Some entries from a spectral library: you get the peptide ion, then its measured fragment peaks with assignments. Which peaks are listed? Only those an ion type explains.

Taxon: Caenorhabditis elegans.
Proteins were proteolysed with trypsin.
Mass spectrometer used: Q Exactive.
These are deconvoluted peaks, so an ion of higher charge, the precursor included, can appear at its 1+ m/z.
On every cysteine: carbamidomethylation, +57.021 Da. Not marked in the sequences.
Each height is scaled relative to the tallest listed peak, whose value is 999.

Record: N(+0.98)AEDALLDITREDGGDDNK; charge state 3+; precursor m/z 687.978
x=159.076 height=999 assignment=a2, x=1447.666 height=931 assignment=y13, x=187.071 height=674 assignment=b2, x=1631.784 height=617 assignment=y15, x=1746.815 height=606 assignment=y16, x=1334.578 height=557 assignment=y12, x=261.156 height=547 assignment=y2, x=1875.867 height=395 assignment=y17,
x=316.113 height=285 assignment=b3, x=780.881 height=269 assignment=y14++, x=147.112 height=236 assignment=y1, x=376.181 height=210 assignment=y3, x=605.254 height=185 assignment=y6, x=929.425 height=121 assignment=y17-H2O++, x=300.155 height=66 assignment=int DAL, x=298.102 height=59 assignment=b3-H2O,
x=610.284 height=54 assignment=y11++, x=502.173 height=52 assignment=b5, x=201.087 height=47 assignment=int AE, x=413.130 height=45 assignment=b4-H2O
Conf.: 0.95

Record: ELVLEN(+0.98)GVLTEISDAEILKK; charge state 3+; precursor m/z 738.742
x=215.139 height=999 assignment=a2, x=243.134 height=941 assignment=b2, x=1246.690 height=786 assignment=y11, x=1359.770 height=623 assignment=y12, x=903.513 height=510 assignment=y8, x=1759.937 height=420 assignment=y16, x=1145.639 height=316 assignment=y10, x=1016.603 height=299 assignment=y9,
x=1873.009 height=279 assignment=y17, x=342.204 height=231 assignment=b3, x=815.945 height=223 assignment=y15++, x=324.192 height=221 assignment=b3-H2O, x=185.165 height=179 assignment=int LV-CO, x=272.125 height=158 assignment=int N(+0.98)GV, x=225.124 height=154 assignment=b2-H2O, x=147.113 height=143 assignment=y1,
x=871.466 height=125 assignment=y16-H2O++, x=1515.863 height=113 assignment=y14, x=275.208 height=110 assignment=y2, x=201.087 height=109 assignment=int AE, x=213.160 height=109 assignment=int LV, x=701.456 height=102 assignment=y6, x=388.291 height=69 assignment=y3, x=385.209 height=67 assignment=int N(+0.98)GVL
Conf.: 0.98